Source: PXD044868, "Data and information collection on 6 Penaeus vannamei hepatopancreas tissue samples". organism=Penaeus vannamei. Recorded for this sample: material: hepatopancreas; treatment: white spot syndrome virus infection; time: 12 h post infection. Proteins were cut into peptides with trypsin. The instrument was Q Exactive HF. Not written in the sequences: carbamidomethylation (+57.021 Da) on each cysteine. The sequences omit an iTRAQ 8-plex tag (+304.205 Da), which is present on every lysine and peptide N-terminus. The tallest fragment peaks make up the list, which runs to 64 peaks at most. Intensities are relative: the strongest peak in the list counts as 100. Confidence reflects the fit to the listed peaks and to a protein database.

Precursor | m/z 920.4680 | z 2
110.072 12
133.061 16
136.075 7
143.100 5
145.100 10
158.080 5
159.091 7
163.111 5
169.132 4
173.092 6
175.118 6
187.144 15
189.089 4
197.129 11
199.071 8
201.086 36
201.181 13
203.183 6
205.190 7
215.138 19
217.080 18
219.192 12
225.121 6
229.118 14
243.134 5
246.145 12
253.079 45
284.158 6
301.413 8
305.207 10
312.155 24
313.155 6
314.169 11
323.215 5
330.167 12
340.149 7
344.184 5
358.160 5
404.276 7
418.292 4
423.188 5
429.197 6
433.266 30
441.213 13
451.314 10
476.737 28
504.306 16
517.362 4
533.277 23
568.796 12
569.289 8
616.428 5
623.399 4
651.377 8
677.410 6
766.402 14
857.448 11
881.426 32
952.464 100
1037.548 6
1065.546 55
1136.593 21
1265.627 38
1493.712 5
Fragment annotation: y1 at 133.061; int. AE-28 at 173.092; int. TL-28 at 187.144; int. TL-18 at 197.129; int. DT-18 at 199.071; int. AE at 201.086; int. TL at 215.138; int. DT at 217.080; int. EL-18 at 225.121; y2-17 at 229.118; int. EL at 243.134; y2 at 246.145; int. IAE at 314.169; y3-17 at 330.167; int. ELD-18 at 340.149; int. ELD at 358.160; int. AELD at 429.197; b1 at 433.266; b2 at 504.306; b3 at 651.377; b4 at 766.402; b5 at 881.426; b6 at 952.464; a7 at 1037.548; b7 at 1065.546; b8 at 1136.593; b9 at 1265.627
Rank 1: QAFDDAIAELDTLN
Posterior probability: 0.99
Modified residues: only the fixed ones
Monoisotopic mass: 1838.9205 Da
Mass error: +0.5 ppm
Matched intensity: 59%
Bonds covered: 11 of 13
Protein's organism: Penaeus vannamei
Observed mass: 1838.921 Da
Peptide ends: one end was not made by the enzyme
Order not shown by the fragments: L10-T12